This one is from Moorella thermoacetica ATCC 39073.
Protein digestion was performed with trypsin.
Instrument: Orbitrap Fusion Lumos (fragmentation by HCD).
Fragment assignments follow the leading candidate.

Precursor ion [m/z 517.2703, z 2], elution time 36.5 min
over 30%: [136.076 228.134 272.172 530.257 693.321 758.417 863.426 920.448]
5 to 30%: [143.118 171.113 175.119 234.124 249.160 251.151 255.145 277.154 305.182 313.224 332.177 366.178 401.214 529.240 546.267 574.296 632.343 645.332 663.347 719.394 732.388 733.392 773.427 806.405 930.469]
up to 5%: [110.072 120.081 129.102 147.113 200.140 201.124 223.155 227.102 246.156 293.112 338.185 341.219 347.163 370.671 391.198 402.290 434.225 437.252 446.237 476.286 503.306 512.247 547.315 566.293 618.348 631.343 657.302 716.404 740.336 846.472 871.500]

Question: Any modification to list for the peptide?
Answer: None to report.

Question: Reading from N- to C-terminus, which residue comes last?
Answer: That is arginine (R).

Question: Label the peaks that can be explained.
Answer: 175.119 y(1) +R | 272.172 y(2) +P | 401.214 y(3) +E | 530.257 y(4) +E | 693.321 y(5) +Y | 347.163 y(5)++ | 806.405 y(6) +L | 863.426 y(7) +G | 920.448 y(8) +G | 171.113 b(2) +LG | 228.134 b(3) +G | 341.219 b(4) +L | 255.145 y(2)-NH3 | 512.247 y(4)-H2O | 143.118 a(2) | 200.140 a(3) | 313.224 a(4) | 227.102 int(EP) | 293.112 int(YE) | 391.198 int(GGLY) | 136.076 imm Y

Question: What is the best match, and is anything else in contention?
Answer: LGGLYEEPR
Match confidence: 0.99
Apparently also in the isolation window: YLLAQAEAR [z=2] - 246.156 y(2) | 277.154 b(2) | 446.237 y(4) | 574.296 y(5) | 645.332 y(6) | 758.417 y(7) | 871.500 y(8)